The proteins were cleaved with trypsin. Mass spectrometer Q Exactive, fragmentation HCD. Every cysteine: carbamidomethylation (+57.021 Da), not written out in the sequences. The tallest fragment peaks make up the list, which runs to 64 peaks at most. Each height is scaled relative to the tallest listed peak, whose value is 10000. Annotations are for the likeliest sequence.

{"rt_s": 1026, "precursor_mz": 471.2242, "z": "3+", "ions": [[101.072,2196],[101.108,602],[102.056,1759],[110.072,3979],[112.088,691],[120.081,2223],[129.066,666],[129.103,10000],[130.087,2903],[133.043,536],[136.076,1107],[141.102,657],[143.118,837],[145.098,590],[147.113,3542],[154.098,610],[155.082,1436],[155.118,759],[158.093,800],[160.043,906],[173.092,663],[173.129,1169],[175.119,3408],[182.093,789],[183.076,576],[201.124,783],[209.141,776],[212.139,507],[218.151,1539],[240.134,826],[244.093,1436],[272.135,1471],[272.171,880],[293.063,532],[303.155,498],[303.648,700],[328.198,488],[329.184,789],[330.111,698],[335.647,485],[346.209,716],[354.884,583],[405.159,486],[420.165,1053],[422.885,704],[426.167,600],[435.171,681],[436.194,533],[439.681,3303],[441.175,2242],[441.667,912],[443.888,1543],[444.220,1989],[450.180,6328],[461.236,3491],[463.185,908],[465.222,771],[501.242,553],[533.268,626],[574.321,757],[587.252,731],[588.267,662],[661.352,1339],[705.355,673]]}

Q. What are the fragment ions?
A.
ion	m/z
a1	101.07
immonium K	101.11
immonium E	102.06
y1-H2O	129.10
y1-NH3	130.09
y1	147.11
b2-H2O	182.09
b2-NH3	183.08
y2-NH3	201.12
y2	218.15
y3-H2O	328.20
y3-NH3	329.18
b3-NH3	330.11
y3	346.21
y4	461.24
int M(+15.99)SID	463.19
precursor-H2O 3+	465.22
y9 2+	533.27
y5	574.32
b5-NH3	587.25
y6	661.35

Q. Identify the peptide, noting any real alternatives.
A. QAM(+15.99)KEM(+15.99)SIDQAK 99%